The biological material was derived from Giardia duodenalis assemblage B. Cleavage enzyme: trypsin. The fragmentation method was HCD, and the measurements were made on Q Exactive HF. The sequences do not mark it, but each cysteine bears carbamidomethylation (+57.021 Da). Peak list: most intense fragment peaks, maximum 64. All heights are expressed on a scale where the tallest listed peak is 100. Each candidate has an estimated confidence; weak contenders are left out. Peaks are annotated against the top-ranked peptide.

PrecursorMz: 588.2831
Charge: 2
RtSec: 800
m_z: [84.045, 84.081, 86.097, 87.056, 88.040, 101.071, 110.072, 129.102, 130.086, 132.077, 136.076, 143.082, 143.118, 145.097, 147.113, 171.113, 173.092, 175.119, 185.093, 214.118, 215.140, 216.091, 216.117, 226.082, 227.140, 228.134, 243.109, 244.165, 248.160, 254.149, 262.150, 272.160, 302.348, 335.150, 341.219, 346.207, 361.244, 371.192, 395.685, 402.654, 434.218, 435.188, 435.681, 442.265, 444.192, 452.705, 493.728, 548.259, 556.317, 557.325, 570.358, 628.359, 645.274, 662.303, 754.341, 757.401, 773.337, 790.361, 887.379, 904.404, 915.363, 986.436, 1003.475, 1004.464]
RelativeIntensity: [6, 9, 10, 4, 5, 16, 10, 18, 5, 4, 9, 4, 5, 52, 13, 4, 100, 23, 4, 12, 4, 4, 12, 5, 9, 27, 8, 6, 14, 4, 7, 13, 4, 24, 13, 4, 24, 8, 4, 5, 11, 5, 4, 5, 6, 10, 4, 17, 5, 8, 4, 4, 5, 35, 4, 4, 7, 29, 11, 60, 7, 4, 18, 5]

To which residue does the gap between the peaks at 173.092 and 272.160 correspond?
A difference of 99.068 is observed; it matches valine (V), residue mass 99.068.

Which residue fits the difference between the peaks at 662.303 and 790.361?
The difference is 128.058, which corresponds to glutamine (Q), residue mass 128.059.

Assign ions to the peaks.
- Imm-Q-NH3, 84.045
- Imm-N, 87.056
- Imm-Q, 101.071
- int. AV-CO, 143.118
- a2, 145.097
- int. AV, 171.113
- b2, 173.092
- y1, 175.119
- int. VN, 214.118
- int. NQ, 243.109
- a3, 244.165
- b3-H2O, 254.149
- b3, 272.160
- y2, 335.150
- y6²⁺, 395.685
- y3, 434.218
- y7-NH3²⁺, 444.192
- y7²⁺, 452.705
- y8-NH3²⁺, 493.728
- y4, 548.259
- y5-NH3, 645.274
- y5, 662.303
- y6-NH3, 773.337
- y6, 790.361
- y7-NH3, 887.379
- y7, 904.404
- y8, 1003.475

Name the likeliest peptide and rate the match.
TAVNQNNVCR - very high, 99%

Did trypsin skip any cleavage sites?
Missed sites: 0.

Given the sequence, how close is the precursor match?
We calculate m/z 588.2829, so the error is +0.3 ppm.

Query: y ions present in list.
y1, y2, y3, y4, y5, y6, y7 and y8.

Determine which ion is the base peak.
The signal at m/z 173.092 is annotated b2: the first 2 residues (TA), charge 1+.